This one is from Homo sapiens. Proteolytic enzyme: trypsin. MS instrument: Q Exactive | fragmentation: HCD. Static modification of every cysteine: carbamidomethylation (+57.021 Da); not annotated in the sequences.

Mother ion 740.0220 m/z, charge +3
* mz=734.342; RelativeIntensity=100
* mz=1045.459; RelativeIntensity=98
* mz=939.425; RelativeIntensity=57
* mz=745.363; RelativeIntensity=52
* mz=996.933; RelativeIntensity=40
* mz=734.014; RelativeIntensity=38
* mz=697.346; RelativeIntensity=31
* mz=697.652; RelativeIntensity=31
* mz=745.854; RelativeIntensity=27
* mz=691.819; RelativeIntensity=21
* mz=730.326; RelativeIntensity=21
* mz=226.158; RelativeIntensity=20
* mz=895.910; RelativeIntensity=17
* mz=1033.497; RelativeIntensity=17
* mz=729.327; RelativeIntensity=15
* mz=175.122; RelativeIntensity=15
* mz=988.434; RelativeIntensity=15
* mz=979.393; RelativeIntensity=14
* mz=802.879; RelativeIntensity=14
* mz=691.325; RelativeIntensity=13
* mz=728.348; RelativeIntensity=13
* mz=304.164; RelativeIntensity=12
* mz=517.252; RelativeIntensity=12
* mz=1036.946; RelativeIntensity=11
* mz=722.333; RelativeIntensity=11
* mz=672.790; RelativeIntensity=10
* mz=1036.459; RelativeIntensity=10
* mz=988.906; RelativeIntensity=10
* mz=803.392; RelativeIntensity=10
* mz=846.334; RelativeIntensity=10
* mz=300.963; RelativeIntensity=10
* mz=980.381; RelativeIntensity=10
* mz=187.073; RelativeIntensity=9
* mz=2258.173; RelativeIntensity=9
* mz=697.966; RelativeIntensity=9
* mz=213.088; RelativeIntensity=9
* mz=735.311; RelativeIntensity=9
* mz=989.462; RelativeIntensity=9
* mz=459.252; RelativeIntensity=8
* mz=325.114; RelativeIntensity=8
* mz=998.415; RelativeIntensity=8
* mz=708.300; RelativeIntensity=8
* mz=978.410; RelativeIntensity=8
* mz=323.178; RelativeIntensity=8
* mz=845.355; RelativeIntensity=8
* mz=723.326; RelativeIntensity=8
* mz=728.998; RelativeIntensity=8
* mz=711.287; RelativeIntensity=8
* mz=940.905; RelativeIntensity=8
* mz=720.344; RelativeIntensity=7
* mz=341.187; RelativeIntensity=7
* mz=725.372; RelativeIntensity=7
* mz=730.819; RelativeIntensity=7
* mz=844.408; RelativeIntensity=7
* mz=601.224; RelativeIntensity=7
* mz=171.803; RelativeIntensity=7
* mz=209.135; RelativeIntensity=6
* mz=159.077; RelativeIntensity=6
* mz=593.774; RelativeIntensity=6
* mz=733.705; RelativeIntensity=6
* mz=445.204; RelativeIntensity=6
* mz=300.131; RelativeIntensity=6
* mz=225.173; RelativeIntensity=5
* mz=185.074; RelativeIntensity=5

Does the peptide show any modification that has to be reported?
No.

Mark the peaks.
175.122 -> y1; 213.088 -> internal-PD; 226.158 -> b2; 323.178 -> b3-H2O; 341.187 -> b3; 459.252 -> y3; 517.252 -> y9²⁺; 729.327 -> b6; 734.014 -> precursor-H2O³⁺; 734.342 -> precursor-NH3³⁺; 745.363 -> y13²⁺; 802.879 -> y14²⁺; 895.910 -> y15²⁺; 939.425 -> y16²⁺; 988.434 -> y17-NH3²⁺; 996.933 -> y17²⁺; 1033.497 -> y9; 1036.459 -> y18-H2O²⁺; 1036.946 -> y18-NH3²⁺; 1045.459 -> y18²⁺

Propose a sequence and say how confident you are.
{"KPDSWDGNREPGPGHEHFR": "very strong"}

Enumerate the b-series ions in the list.
b2, b3 and b6.

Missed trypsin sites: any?
The sequence shows 1: after R9.

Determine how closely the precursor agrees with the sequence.
Calc. m/z 740.0106, error +15.4 ppm.